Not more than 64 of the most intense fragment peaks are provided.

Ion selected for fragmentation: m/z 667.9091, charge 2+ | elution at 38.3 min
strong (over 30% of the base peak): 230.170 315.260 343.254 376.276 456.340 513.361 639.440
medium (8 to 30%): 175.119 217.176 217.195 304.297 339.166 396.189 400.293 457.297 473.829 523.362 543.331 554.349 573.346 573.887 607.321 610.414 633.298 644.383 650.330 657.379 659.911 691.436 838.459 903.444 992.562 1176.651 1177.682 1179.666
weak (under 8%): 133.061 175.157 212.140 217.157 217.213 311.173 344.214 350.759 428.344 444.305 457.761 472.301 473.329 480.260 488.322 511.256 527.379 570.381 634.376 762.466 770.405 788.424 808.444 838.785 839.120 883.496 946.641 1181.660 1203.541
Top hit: (+229.16)-LTEAPFAK(+229.16)
Reliability: highly likely
Formula: C57[13C]8H105N11[15N]2O16
Error: +1.9 ppm
Matched intensity: 33%
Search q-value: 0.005
Stretches of unproven order: P5-A7
What each peak is: y1 376.276; y4 691.436; y5 762.466; y7 992.562; b1 343.254; b2 444.305; b3 573.346; b4 644.383; a1 315.260; cleaved tag 230.170

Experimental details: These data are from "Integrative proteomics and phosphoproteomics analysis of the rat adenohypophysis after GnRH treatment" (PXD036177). The sample analysed here came from Rattus norvegicus. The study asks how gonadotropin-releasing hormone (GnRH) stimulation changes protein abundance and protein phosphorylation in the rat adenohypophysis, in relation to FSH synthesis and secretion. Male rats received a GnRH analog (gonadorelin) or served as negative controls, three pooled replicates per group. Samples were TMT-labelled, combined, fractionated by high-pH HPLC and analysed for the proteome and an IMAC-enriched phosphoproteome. Protein cleavage by trypsin. Acquisition details: instrument Q Exactive HF, fragmentation HCD.